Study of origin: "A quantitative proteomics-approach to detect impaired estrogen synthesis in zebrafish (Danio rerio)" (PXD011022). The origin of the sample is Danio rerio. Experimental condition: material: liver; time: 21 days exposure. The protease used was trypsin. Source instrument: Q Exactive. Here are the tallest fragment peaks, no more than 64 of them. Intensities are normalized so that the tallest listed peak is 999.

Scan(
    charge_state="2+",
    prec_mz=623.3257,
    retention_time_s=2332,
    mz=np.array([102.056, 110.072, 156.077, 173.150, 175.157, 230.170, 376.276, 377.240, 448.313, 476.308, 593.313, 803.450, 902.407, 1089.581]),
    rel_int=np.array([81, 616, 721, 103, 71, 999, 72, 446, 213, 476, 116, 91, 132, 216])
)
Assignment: (+229.16)-FVPTEMGVH
Match confidence: almost certain
Molecular formula: C54[13C]4H89N12[15N]O15S
Mass error: -4.6 ppm
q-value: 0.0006
From protein: Filamin-A isoform X1 (flna, A0A8M3AYA1)
Position in protein: 2108-2116
Species: Danio rerio
Measured neutral mass: 1244.637 Da
Annotation: 230.170 -> cleaved tag, 156.077 -> y1, 110.072 -> immonium H, 476.308 -> b2, 377.240 -> b1, 448.313 -> a2, 803.450 -> b5, 102.056 -> immonium E